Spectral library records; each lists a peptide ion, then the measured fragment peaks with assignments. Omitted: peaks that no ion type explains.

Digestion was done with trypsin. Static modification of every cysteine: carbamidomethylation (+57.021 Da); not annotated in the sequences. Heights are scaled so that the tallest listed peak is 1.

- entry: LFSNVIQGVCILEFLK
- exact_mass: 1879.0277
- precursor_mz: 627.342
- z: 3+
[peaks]
86.09:0.321 <immonium L/I>
325.19:0.137 <y5(2+)>
407.26:0.198 <y3>
533.31:0.131 <a5>
536.31:0.353 <y4>
544.28:0.148 <b5-NH3>
561.30:0.503 <b5>
649.39:0.520 <y5>
674.39:0.099 <b6>
785.42:0.123 <b7-NH3>
859.47:0.384 <b8>
922.52:1.000 <y7>
1078.60:0.551 <y9>
1206.66:0.334 <y10>
Est. probability: 0.99

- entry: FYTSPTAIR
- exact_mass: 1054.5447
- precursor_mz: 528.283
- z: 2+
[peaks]
394.18:0.036 <b3-H2O>
412.19:0.021 <b3>
442.28:0.036 <y4-H2O>
460.29:0.134 <y4>
539.33:0.044 <y5-H2O>
540.32:0.125 <y5-NH3>
557.34:0.563 <y5>
627.35:0.036 <y6-NH3>
644.37:0.395 <y6>
727.40:0.066 <y7-H2O>
745.42:1.000 <y7>
890.47:0.040 <y8-H2O>
908.48:0.100 <y8>
Est. probability: 0.99

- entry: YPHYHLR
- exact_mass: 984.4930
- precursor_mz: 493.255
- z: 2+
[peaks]
425.26:1.000 <y3>
588.33:0.712 <y4>
725.38:0.712 <y5>
822.44:0.285 <y6>
Est. probability: 0.98